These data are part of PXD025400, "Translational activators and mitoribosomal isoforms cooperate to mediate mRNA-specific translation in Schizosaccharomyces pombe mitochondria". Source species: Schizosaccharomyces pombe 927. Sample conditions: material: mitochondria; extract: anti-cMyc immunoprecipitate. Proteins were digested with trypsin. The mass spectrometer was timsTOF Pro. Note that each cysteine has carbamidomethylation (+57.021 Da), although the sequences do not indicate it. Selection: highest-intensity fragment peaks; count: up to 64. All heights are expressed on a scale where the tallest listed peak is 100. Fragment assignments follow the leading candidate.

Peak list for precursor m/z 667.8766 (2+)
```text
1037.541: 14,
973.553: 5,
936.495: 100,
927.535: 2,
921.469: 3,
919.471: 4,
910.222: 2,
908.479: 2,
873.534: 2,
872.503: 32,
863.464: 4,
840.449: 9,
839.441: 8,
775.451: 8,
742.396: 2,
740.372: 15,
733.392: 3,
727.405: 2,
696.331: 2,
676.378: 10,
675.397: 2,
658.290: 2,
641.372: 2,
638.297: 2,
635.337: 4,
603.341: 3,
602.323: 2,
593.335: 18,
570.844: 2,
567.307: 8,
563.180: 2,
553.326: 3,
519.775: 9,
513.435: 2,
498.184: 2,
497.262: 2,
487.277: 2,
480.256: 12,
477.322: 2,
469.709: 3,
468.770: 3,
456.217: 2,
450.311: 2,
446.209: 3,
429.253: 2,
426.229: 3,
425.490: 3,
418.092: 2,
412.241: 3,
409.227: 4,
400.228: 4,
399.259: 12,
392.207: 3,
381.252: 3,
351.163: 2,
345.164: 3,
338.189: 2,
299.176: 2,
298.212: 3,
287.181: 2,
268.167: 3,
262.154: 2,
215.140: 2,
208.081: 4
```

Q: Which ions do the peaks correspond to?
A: 480.256 (y4), 593.335 (y5 +I), 740.372 (y6 +M(+15.99)), 839.441 (y7 +V), 936.495 (y8 +P), 1037.541 (y9 +T), 298.212 (b3 +LAL), 399.259 (b4 +T), 676.378 (y6-CH4SO), 919.471 (y8-NH3), 567.307 (y10-NH3++), 381.252 (b4-H2O), 215.140 (int(LT)), 840.449 (y7 isotope)

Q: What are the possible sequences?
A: LALTPVM(+15.99)IASFR
Estimated confidence: 0.99
Close rivals: none in contention

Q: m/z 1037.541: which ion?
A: The peak at m/z 1037.541 is assigned to y9, which represents the last 9 residues (TPVMIASFR), charge 1+.